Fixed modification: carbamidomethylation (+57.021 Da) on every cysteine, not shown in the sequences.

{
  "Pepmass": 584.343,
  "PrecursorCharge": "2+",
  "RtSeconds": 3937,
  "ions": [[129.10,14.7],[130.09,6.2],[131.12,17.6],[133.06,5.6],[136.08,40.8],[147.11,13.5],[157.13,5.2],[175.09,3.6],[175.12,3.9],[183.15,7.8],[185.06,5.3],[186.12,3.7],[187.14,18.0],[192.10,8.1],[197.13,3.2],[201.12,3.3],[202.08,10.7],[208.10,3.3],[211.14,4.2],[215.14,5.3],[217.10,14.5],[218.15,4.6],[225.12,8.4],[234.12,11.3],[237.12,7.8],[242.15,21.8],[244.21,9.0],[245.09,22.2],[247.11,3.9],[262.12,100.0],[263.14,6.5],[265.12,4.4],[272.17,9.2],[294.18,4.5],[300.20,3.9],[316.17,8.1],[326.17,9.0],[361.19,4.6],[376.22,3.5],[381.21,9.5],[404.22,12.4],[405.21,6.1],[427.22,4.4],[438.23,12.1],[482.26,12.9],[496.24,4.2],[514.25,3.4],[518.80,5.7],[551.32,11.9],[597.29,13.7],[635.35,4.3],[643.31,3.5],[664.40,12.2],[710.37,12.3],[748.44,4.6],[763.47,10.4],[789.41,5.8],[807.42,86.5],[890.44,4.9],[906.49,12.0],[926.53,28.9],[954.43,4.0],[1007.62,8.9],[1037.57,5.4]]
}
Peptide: IQYVILGYAK
Estimated confidence: 99%
Formula: C57H90N12O14
Matched intensity: 29%
Backbone bonds with an ion: 8 of 9
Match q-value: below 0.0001
Measured neutral mass: 1166.671 Da
Marked peaks: Y immonium 136.08; y(8) 926.53; b(2) 242.15; y(1)-H2O 129.10; y(1) 147.11; y(6) 664.40; y(4) 438.23; y(5) 551.32; y(7) 763.47; y(3) 381.21; b(2)-NH3 225.12; y(1)-NH3 130.09; b(3) 405.21; y(9)-NH3 1037.57; y(2) 218.15; internal-YVI 376.22; y(2)-NH3 201.12
Further peaks fit a co-eluting peptide: FNVPIDTSFK (2+), giving b(2) 262.12; y(2) 294.18; b(3) 361.19; y(4) 482.26; y(5) 597.29; y(6) 710.37; y(7) 807.42; y(8) 906.49

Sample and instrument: The biological source of the sample is Entamoeba histolytica HM-1:IMSS. DSP crosslinking, anti-HA agarose immunoprecipitation, HA-peptide elution; SP3 cleanup, reduction/alkylation, on-bead trypsin digestion; nanoLC C18 reverse-phase, Orbitrap Fusion Lumos DDA with HCD; Mascot/Scaffold search. Experimental condition: strain: HM-1:IMSS; material: trophozoites; genotype: HA-EhRacM overexpression; treatment: DSP crosslinking; medium: BIS medium; extract: anti-HA co-immunoprecipitation eluate. Cleavage enzyme: trypsin. Instrument for these spectra: Orbitrap Fusion Lumos.